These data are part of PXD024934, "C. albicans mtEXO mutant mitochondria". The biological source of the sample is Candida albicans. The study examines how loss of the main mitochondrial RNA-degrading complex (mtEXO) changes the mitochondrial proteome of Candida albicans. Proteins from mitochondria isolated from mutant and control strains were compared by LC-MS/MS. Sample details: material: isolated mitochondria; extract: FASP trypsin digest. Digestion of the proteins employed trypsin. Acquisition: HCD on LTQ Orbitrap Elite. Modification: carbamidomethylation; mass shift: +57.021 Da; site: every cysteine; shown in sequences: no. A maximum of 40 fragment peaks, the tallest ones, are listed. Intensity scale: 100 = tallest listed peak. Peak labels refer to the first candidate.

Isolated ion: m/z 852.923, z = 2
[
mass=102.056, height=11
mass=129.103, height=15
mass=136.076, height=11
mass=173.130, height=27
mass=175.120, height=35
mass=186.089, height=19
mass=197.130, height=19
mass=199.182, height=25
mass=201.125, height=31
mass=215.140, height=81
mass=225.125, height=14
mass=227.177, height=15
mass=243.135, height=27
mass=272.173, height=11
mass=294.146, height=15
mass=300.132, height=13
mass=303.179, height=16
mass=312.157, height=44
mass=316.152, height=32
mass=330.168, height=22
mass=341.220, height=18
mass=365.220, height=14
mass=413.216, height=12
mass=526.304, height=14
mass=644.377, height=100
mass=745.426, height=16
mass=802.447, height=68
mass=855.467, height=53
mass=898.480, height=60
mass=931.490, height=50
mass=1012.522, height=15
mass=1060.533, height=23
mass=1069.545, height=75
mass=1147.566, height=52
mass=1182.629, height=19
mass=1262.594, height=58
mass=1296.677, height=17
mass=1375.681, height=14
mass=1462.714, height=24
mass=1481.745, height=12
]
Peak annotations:
y6	644.377
a2	215.140
y8	802.447
y12	1262.594
y11	1147.566
y9	931.490
b3-H2O	312.157
y1	175.120
internal-SLD	316.152
internal-IS	201.125
internal-IS-CO	173.130
b2	243.135
y14	1462.714
y10	1060.533
b3	330.168
y7	745.426
b2-H2O	225.125
y13	1375.681
a1	102.056
Putative peptide: EISLDSEEGTPSTAIR
ID confidence: 0.99
Other possibilities: n/a
Mods: none
Formula: C70H117N19O30
Calculated monoisotopic mass: 1703.8214 Da
Explained intensity: 61%
Bonds covered: 10 of 15
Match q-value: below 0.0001
Observed mass: 1703.831 Da